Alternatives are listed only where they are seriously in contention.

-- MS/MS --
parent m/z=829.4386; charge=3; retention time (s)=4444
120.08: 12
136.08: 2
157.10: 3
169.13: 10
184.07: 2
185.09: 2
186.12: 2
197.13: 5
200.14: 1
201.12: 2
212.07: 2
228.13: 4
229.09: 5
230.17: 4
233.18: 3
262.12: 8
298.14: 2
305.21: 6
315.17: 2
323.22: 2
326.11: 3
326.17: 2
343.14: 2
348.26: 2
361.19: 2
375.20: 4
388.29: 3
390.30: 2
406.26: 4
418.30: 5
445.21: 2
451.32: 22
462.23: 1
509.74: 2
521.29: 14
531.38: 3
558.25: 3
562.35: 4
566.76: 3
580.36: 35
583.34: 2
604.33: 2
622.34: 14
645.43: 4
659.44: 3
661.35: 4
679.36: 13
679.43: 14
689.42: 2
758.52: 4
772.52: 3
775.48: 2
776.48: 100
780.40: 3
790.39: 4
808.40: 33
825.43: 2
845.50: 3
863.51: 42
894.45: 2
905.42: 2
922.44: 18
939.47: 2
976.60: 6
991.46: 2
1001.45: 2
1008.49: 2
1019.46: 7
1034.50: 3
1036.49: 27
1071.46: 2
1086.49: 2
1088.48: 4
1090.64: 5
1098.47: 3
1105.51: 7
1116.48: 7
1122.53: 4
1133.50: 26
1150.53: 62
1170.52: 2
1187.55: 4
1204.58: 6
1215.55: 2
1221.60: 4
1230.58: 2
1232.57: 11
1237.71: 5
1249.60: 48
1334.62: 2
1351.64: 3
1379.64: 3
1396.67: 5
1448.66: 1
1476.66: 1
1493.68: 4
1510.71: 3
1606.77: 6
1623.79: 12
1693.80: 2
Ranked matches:
- [TMTpro]-TDTGENNNVFNLSPVEK[TMTpro] | 99%
Elemental formula: C95[13C]14H174N24[15N]4O37 | Mass error: -0.2 ppm | Matched intensity: 84% | Bonds covered: 16 of 16 | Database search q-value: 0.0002 | Protein match: Phosphatidylinositol transfer protein, membrane-associated 2 (Pitpnm2, A0A8I6AUE0) | Position in protein: 117-133 | Species: Rattus norvegicus
Fragment ions:
451.32  y1
580.36  y2
679.43  y3
776.48  y4
863.51  y5
976.60  y6
1090.64  y7
1237.71  y8
406.26  b1
521.29  b2
622.34  b3
679.36  b4
808.40  b5
922.44  b6
1036.49  b7
1150.53  b8
1249.60  b9
1396.67  b10
1510.71  b11
1623.79  b12
562.35  y2-H2O
845.50  y5-H2O
604.33  b3-H2O
661.35  b4-H2O
790.39  b5-H2O
905.42  b6-NH3
1019.46  b7-NH3
1133.50  b8-NH3
1232.57  b9-NH3
1379.64  b10-NH3
1493.68  b11-NH3
1606.77  b12-NH3
1693.80  b13-NH3
780.40  a5
894.45  a6
1008.49  a7
1122.53  a8
1221.60  a9
157.10  SP-CO internal
169.13  PV-CO internal
185.09  SP internal
197.13  PV internal
200.14  NL-CO internal
201.12  LS internal
228.13  NL internal
229.09  NN internal
262.12  FN internal
315.17  NLS internal
326.17  PVE internal
343.14  NNN internal
361.19  NVF internal
375.20  FNL internal
462.23  FNLS internal
120.08  immonium F
305.21  whole tag

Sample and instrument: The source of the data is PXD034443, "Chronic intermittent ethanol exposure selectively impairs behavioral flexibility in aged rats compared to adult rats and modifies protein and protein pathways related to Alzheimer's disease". The sample was obtained from Rattus norvegicus. Sample details: material: hippocampus; time: aged (70 weeks old at start); tmt mix: ethanol gavage and water gavage rats; fraction: 23. Enzyme: trypsin. Analysis was carried out on Q Exactive HF.